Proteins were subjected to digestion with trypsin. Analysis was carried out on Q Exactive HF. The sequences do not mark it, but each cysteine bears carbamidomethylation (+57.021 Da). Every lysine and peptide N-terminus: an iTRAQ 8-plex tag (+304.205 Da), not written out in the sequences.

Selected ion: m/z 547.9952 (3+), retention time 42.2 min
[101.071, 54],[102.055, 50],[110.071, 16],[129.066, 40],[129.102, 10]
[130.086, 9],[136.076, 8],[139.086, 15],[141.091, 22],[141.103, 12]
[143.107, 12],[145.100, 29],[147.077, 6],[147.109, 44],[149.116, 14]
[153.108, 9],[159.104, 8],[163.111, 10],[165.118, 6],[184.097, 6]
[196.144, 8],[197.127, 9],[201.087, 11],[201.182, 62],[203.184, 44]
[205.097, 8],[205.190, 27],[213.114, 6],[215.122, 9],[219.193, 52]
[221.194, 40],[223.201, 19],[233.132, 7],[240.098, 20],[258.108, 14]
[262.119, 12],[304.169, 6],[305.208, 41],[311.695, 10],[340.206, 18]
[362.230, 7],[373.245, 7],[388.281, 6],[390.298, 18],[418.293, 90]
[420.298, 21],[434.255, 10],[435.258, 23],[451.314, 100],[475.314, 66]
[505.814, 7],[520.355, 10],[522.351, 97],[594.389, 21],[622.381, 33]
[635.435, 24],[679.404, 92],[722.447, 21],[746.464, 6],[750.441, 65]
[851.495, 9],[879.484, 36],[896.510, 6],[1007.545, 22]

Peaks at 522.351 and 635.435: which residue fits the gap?
Observed 113.084, residue mass 113.084, matched to leucine or isoleucine (L/I).

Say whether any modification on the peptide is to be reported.
No, none.

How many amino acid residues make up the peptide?
10 residues in total.

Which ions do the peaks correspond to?
101.071 imm Q | 102.055 imm E | 129.066 int GA | 201.087 int AE | 205.097 int GF | 240.098 int EQ-H2O | 258.108 int EQ | 262.119 int GFG | 305.208 whole tag | 390.298 a1 | 418.293 b1 | 451.314 y1 | 475.314 b2 | 522.351 y2 | 594.389 a3 | 622.381 b3 | 635.435 y3 | 679.404 b4 | 722.447 a5 | 746.464 y4-NH3 | 750.441 b5 | 879.484 b6 | 1007.545 b7

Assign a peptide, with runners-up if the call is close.
IGFGAEQLAK
Posterior probability: 0.99
Competing matches: nothing close

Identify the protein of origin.
Tumor suppressor candidate 3 (TUSC3, A0A8C2RUW9), residues 171 to 180.

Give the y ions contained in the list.
y1, y2 and y3.